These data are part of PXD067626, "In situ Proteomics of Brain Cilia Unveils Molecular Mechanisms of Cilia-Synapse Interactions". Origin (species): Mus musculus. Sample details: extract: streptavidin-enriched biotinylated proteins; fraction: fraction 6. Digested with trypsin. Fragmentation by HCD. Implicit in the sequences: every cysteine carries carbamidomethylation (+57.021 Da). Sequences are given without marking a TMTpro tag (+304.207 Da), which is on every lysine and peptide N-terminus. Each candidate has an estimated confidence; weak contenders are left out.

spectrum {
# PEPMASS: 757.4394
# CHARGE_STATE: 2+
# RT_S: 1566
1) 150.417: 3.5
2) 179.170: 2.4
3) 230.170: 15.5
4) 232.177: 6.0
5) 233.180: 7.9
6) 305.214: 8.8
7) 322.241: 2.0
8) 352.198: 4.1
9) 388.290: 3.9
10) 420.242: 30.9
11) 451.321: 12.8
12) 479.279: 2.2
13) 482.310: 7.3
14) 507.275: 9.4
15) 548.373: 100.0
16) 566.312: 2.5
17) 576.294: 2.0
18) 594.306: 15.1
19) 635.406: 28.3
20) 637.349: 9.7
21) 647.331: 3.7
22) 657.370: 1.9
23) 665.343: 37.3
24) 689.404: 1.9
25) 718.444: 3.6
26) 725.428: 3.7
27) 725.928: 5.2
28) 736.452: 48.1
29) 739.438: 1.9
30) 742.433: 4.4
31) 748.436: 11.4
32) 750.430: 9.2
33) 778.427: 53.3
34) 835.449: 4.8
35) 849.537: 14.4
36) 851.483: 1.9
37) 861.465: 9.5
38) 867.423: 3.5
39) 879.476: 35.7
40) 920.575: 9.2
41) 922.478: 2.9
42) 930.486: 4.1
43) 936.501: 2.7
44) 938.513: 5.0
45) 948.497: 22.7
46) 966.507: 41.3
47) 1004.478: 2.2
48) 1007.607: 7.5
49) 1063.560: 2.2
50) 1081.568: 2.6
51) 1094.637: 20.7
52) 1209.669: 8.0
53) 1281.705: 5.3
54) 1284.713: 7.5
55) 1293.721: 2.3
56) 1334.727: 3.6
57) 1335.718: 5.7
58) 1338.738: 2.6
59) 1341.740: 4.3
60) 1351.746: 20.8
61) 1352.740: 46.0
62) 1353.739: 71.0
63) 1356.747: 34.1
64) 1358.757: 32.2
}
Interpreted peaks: 451.321 (y1 +K), 548.373 (y2 +P), 635.406 (y3 +S), 736.452 (y4 +T), 849.537 (y5 +I), 920.575 (y6 +A), 1007.607 (y7 +S), 1094.637 (y8 +S), 420.242 (b1 +N[Deamidated]), 507.275 (b2 +S), 594.306 (b3 +S), 665.343 (b4 +A), 778.427 (b5 +I), 879.476 (b6 +T), 966.507 (b7 +S), 1063.560 (b8 +P), 718.444 (y4-18), 576.294 (b3-18), 647.331 (b4-18), 861.465 (b6-18), 948.497 (b7-18), 479.279 (a2), 566.312 (a3), 637.349 (a4), 750.430 (a5), 851.483 (a6), 938.513 (a7), 748.436 (precursor-18^2+), 305.214 (intact tag)
Likeliest peptide: N[Deamidated]SSAITSPK [99%]
Modified residues: deamidation on N1; Monoisotopic mass: 1512.8645 Da; Bonds covered: 8 of 8; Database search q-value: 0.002; Source protein: Calcium/calmodulin-dependent protein kinase type II subunit beta (Camk2b, P28652); Location: 361-369; Observed mass: 1512.864 Da